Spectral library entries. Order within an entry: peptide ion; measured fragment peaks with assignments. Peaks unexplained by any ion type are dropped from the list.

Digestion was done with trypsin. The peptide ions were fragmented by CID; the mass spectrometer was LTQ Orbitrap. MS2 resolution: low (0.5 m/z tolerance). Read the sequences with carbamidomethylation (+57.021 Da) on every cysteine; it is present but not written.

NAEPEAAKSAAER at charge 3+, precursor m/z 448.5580
185.91	16	b2
314.99	11	b3
402.20	3	y8^2+
515.24	64	y10^2+
570.79	24	y11-H2O^2+
579.61	100	y11^2+
615.15	19	y12^2+
Confidence: very high

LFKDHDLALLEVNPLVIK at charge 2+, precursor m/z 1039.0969
569.18	33	y5
640.97	15	b5
756.26	45	b6
782.39	40	y7
783.44	18	y7 iso1
869.21	46	b7
870.25	31	b7 iso1
908.90	76	y16^2+
911.27	94	y8
923.33	20	b8-NH3
940.35	85	b8
941.22	21	b8 iso1
1024.37	67	y9
1025.46	28	y9 iso1
1053.32	59	b9
1054.21	17	b9 iso1
1137.31	80	y10
1138.50	39	y10 iso1
1166.20	100	b10
1167.26	37	b10 iso1
1208.57	79	y11
1209.62	20	y11 iso1
1277.40	14	b11-H2O
1295.41	58	b11
1321.57	21	y12
1394.35	72	b12
1395.39	47	b12 iso1
1436.59	35	y13
1437.65	13	y13 iso1
1573.78	27	y14
1718.66	21	b15
1817.82	35	b16
Confidence: high

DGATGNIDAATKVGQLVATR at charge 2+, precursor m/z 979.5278
559.10	3	y5
744.31	35	y7
745.26	5	y7 iso1
798.23	6	b9-NH3
807.39	10	y16^2+
843.28	17	y8
857.97	19	y17^2+
868.07	8	b10-H2O
868.92	4	b10-H2O iso1
893.56	10	y18^2+
912.83	18	y19-H2O^2+
921.98	100	y19^2+
970.61	21	p-H2O^2+
971.48	11	y9
1072.55	22	y10
1073.64	6	y10 iso1
1143.50	16	y11
1214.40	51	b13
1311.54	3	y13-H2O
1329.57	22	y13
1330.42	18	y13 iso1
1512.58	3	b16
Confidence: very high

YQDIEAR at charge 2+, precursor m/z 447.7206
175.03	2	y1
246.10	15	y2
275.04	17	b2-NH3
291.97	50	b2
366.25	4	y6^2+
375.13	11	y3
390.27	2	b3-NH3
407.08	9	b3
439.09	31	p-H2O^2+
488.34	9	y4
603.34	100	y5
714.31	4	y6-NH3
731.34	3	y6
Confidence: high
Alternative assignments: QYDIEAR (very low)

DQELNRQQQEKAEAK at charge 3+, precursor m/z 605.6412
486.31	3	b4
567.52	33	y14^3+
571.09	12	b9^2+
656.47	9	y11-H2O^2+
665.15	10	y11^2+
690.76	12	b11-H2O^2+ or b11-NH3^2+
712.94	14	y12-H2O^2+
721.76	13	y12^2+
777.68	11	y13-H2O^2+
786.38	43	y13^2+
790.82	11	b13-NH3^2+ or b13-H2O^2+
799.55	100	b13^2+
Confidence: very high